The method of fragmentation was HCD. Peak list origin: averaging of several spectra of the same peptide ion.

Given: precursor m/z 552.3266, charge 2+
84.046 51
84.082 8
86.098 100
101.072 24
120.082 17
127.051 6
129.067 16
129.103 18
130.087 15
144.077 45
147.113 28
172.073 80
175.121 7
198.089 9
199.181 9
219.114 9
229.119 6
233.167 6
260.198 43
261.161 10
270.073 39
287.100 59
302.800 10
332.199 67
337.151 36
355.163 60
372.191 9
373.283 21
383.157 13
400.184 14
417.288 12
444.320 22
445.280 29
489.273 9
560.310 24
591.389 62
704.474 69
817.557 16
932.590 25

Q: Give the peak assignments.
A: 84.05 is immonium Q-NH3; 84.08 is immonium K-NH3; 86.10 is immonium L/I; 101.07 is immonium Q; 120.08 is immonium F; 129.10 is y1-H2O; 130.09 is y1-NH3; 144.08 is a1; 147.11 is y1; 172.07 is b1; 219.11 is int. FA; 229.12 is int. DI; 233.17 is int. IF-CO; 260.20 is y2; 261.16 is int. IF; 270.07 is b2-NH3; 287.10 is b2; 332.20 is int. IFA; 372.19 is a3; 373.28 is y3; 383.16 is b3-NH3; 400.18 is b3; 444.32 is y4; 445.28 is int. IIFA; 489.27 is int. DIIF; 591.39 is y5; 704.47 is y6; 817.56 is y7; 932.59 is y8

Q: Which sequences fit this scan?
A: (+43.01)-QDIIFAILK 0.99